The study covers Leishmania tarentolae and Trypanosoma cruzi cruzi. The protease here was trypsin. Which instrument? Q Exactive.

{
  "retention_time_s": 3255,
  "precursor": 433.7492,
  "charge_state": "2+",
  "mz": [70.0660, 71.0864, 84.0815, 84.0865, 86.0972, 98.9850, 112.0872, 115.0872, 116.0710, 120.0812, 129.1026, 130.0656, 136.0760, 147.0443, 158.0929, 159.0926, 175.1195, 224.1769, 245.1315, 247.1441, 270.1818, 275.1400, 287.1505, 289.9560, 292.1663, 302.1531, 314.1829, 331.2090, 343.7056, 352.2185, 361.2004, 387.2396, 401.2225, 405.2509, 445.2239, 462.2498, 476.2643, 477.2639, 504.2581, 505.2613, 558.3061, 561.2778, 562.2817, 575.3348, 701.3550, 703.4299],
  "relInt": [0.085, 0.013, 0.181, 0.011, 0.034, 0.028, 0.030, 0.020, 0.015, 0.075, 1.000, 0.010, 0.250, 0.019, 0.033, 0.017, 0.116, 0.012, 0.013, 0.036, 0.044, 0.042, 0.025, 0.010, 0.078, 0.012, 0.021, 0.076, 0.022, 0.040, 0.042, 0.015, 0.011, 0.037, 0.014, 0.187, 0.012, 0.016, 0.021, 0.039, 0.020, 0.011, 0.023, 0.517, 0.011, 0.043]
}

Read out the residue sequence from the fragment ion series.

Taking the precursor at m/z 433.7492 with its charge of 2+, we get a neutral mass of 865.484 Da.

y-ion ladder, read starting at the C-terminus, from H2O plus a proton (19.018):
y1 175.1195: +156.1017 = R
y 331.2090: +156.0895 = a gap that fits R, or G + V (order open)
y 462.2498: +131.0408 = M
y 575.3348: +113.0850 = L/I
y 703.4299: +128.0951 = K
Whole peptide (MH+) minus the last y ion: 163.06 = Y

Beginning at a proton (1.007), read the b ions from the N-terminus:
b2 292.1663: +291.1590 = a gap that fits K + Y (order open)
b3 405.2509: +113.0846 = L/I

That gives YKLM[156.0895]R; these steps do not settle the rest. Mass does not tell L from I, so L stands for either.

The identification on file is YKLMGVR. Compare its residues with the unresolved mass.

The gap of 156.0895 is GV, calculated 156.090.
Total: 865.484 Da calculated, 865.484 Da from the precursor.

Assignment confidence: near certain, 99%
Explained peaks: 575.33: y5 | 136.08: immonium Y | 462.25: y4 | 84.08: immonium K-NH3 | 175.12: y1 | 292.17: b2 | 331.21: y3 | 703.43: y6 | 275.14: b2-NH3 | 352.22: y6^2 | 405.25: b3 | 86.10: immonium L/I | 158.09: y1-NH3 | 112.09: immonium R-NH3 | 343.71: y6-NH3^2 | 314.18: y3-NH3 | 558.31: y5-NH3 | 387.24: b3-H2O | 445.22: y4-NH3 | 245.13: int(LM) | 302.15: int(LMG) | 401.22: int(LMGV)